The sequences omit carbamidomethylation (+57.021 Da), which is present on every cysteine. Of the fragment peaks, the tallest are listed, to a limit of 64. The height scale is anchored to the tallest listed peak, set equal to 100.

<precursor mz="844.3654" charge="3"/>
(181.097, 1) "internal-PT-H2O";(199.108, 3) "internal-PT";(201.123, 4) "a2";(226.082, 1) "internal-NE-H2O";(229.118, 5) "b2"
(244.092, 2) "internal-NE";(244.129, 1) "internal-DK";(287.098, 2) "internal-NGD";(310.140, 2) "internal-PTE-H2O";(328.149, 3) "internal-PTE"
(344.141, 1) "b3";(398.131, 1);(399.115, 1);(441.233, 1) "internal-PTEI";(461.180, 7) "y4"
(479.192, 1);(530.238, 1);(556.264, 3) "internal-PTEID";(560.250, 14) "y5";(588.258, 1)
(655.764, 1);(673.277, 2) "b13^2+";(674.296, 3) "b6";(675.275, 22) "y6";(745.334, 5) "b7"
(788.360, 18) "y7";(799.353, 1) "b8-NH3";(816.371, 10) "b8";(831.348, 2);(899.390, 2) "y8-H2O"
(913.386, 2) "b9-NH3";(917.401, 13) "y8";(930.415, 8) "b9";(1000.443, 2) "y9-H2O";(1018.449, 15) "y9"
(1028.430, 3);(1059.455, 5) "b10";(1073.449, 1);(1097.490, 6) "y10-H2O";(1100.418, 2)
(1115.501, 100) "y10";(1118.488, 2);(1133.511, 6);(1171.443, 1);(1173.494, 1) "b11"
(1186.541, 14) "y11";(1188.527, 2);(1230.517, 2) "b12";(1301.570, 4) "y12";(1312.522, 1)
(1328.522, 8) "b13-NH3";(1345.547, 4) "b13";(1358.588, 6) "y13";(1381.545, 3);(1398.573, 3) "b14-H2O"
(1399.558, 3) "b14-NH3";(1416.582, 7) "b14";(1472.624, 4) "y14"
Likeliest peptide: VEDKSDAANENGDAPTEIDVN[Ammonia-loss]GCK
Estimated probability: 75%

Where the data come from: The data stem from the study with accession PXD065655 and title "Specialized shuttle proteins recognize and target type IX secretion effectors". Organism: Flavobacterium johnsoniae. Experimental condition: strain: CJ1827 (streptomycin-resistant derivative of ATCC 17061); material: cell lysate; medium: Casitone Yeast Extract (CYE); extract: anti-GFP co-immunoprecipitation after DSSO cross-linking. Digestion of the proteins employed trypsin. Instrument = Q Exactive Plus. The peak lists were processed by MaxQuant, which moves fragments of known charge to their 1+ m/z.